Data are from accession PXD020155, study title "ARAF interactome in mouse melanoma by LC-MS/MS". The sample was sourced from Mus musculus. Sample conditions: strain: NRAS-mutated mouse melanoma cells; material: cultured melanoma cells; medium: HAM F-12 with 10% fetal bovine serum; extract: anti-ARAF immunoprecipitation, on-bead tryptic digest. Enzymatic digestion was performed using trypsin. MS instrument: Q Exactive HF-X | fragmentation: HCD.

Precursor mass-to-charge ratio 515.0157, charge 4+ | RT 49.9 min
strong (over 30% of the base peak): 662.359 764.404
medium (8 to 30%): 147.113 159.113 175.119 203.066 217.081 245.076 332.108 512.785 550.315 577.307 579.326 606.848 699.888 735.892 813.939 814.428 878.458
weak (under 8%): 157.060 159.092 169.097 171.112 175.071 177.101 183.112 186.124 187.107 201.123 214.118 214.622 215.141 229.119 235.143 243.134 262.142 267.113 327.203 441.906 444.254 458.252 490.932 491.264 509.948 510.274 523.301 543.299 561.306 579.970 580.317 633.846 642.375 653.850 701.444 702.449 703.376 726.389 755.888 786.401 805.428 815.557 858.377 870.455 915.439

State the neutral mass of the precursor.
2056.034 Da, calculated as (m/z − 1.00728) × 4.

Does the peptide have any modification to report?
Negative.

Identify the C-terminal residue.
Arginine, R.

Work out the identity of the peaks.
764.404 [y(13)++], 662.359 [y(11)++], 813.939 [y(14)++], 735.892 [y(12)++], 332.108 [int(SDE)], 245.076 [int(DE)], 203.066 [int(SD)], 512.785 [y(8)++], 159.113 [a(2)], 577.307 [y(9)++], 175.119 [y(1)], 217.081 [int(DE-CO)], 878.458 [y(15)++], 633.846 [y(10)++], 187.107 [b(2)], 201.123 [int(EV-CO)], 755.888 [y(13)-NH3++], 215.141 [int(LE-CO)], 491.264 [y(12)+++ isotope], 175.071 [int(SD-CO)], 490.932 [y(12)+++], 441.906 [y(11)+++], 653.850 [y(11)-NH3++], 171.112 [int(GL)], 444.254 [y(7)++], 229.119 [int(EV)], 169.097 [b(2)-H2O], 805.428 [y(14)-NH3++], 243.134 [int(LE)]

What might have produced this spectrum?
VSDEVGFGLEHVSREQIR [99%]

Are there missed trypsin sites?
The enzyme failed to cut after R14, giving a count of 1.

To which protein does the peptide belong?
Phosphofurin acidic cluster sorting protein 1 (Pacs1, Q8K212), residues 341 to 358.

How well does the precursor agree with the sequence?
Using the theoretical m/z of 515.0157, one obtains an error of 0.0 ppm.

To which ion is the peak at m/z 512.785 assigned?
The ion y(8)++ accounts for m/z 512.785: the last 8 residues (HVSREQIR), charge 2+.